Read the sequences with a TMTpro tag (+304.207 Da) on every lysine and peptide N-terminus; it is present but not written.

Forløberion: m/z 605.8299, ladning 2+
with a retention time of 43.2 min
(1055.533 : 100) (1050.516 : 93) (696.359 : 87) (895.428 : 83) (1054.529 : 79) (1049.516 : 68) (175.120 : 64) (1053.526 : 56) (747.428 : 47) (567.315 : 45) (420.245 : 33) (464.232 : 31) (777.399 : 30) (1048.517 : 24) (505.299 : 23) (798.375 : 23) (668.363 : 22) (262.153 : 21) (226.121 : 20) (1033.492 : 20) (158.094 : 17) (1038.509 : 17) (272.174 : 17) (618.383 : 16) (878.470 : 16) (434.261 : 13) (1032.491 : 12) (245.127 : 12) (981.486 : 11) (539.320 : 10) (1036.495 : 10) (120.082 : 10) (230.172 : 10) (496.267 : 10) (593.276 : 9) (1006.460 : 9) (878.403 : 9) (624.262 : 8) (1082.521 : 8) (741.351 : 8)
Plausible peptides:
- EAIEMASR	medium, 75%
- EALEMASR	very low, 20%
The I/L forms fit the peaks equally well.
Peaks accounted for (first sequence):
- y1-NH3, 158.094
- y1, 175.120
- y2-NH3, 245.127
- y2, 262.153
- b1, 434.261
- y4, 464.232
- b2, 505.299
- y5, 593.276
- b3, 618.383
- b4, 747.428
- y7, 777.399
- b5, 878.470

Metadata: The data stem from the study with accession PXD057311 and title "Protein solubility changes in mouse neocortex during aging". The material is from Mus musculus. Conditions of this sample: run type: fraction series; material: neocortex; fraction: basic pH fraction 42. The protease used was trypsin. The peptide ions were fragmented by HCD; the mass spectrometer was Orbitrap Exploris 480.